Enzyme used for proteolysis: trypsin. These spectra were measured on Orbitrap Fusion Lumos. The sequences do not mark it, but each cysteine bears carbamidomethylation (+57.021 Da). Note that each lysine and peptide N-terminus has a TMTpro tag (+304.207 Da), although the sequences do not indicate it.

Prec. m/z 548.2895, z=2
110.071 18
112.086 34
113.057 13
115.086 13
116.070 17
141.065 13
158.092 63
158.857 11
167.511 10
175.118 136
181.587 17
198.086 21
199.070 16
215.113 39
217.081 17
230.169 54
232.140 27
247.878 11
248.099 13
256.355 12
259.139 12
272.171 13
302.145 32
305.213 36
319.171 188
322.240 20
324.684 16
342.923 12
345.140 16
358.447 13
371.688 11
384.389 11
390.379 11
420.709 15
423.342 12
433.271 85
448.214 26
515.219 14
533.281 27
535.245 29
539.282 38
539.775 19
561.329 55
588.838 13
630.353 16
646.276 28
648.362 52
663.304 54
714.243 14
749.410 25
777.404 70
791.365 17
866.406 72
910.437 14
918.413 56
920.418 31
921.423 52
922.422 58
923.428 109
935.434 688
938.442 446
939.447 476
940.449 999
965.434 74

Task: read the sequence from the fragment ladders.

The precursor ion (m/z 548.2895, charge 2+) has a neutral mass of 1094.564 Da.

y-ion series, C-terminus onward, starting at 19.018 (water plus a proton):
y1 175.118: +156.100 = R
y2 232.140: +57.022 = G
y3 319.171: +87.031 = S
y4 448.214: +129.043 = E
y5 535.245: +87.031 = S
y6 663.304: +128.059 = Q
Taking the last y ion from MH+ leaves 432.27 = Q with the terminal +304.21

Beginning at a proton (1.007), read the b ions from the N-terminus:
b1 433.271: +432.264 = Q with the terminal +304.21
b2 561.329: +128.058 = Q
b3 648.362: +87.033 = S
b4 777.404: +129.042 = E
Interval from the last b ion to the full peptide (MH+ less H2O): 300.16 = an open gap

The peptide matched here is QQSESGR; its mass is calculated as 1094.564 Da.

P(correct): 0.99
Peak labels: 319.171 [y3]; 175.118 [y1]; 433.271 [b1]; 777.404 [b4]; 158.092 [y1-NH3]; 561.329 [b2]; 663.304 [y6]; 648.362 [b3]; 215.113 [y2-NH3]; 539.282 [precursor-H2O 2+]; 305.213 [whole tag]; 112.086 [R-NH3 immonium]; 302.145 [y3-NH3]; 535.245 [y5]; 646.276 [y6-NH3]; 232.140 [y2]; 448.214 [y4]; 749.410 [a4]; 539.775 [precursor-NH3 2+]; 345.140 [int QSE]; 630.353 [b3-H2O]